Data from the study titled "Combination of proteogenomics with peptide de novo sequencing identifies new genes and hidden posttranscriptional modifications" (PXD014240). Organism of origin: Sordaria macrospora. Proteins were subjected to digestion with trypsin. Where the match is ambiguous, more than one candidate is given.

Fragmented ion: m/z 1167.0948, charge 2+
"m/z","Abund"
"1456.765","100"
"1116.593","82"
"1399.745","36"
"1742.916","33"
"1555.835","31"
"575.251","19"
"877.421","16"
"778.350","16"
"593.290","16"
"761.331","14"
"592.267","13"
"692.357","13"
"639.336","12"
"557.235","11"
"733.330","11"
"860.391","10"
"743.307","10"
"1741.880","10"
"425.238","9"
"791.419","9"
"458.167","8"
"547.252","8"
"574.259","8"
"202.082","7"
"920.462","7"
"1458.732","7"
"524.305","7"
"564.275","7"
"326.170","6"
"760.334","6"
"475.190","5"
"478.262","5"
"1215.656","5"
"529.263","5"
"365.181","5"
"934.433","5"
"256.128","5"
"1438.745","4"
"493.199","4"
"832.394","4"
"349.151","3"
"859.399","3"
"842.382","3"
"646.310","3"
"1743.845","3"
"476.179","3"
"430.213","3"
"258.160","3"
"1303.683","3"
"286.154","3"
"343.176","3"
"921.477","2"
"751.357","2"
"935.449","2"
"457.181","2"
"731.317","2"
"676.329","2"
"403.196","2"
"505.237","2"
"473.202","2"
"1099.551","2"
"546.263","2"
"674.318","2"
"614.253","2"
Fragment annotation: 365.181 y2 | 478.262 y3 | 593.290 y4 | 692.357 y5 | 791.419 y6 | 920.462 y7 | 1116.593 y9 | 1215.656 y10 | 1399.745 y12 | 1456.765 y13 | 1555.835 y14 | 202.082 b2 | 349.151 b3 | 493.199 b5 | 592.267 b6 | 778.350 b7 | 877.421 b8 | 934.433 b9 | 1099.551 y9-NH3 | 1438.745 y13-H2O | 475.190 b5-H2O | 476.179 b5-NH3 | 574.259 b6-H2O | 575.251 b6-NH3 | 760.334 b7-H2O | 761.331 b7-NH3 | 859.399 b8-H2O | 860.391 b8-NH3 | 564.275 a6 | 258.160 int(VW-CO) | 286.154 int(VW) | 326.170 int(PVE) | 343.176 int(GVW) | 425.238 int(VPVE) | 524.305 int(PVEVV) | 639.336 int(PVEVVD)
Possible identities:
* SNFSGVWVGPSVPVEVVDLW[Dioxidation]K - high, 90%
PTMs: dioxidation on W20; Chemical formula: C109H161N25O32; Precursor mass error: +0.5 ppm; Share of listed intensity explained: 77%; Bond coverage: 15 of 20; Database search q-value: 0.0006; Protein match: Uncharacterized protein (SMACR_09550, A0A8S8ZS03); Location: 31-51; Observed mass: 2332.175 Da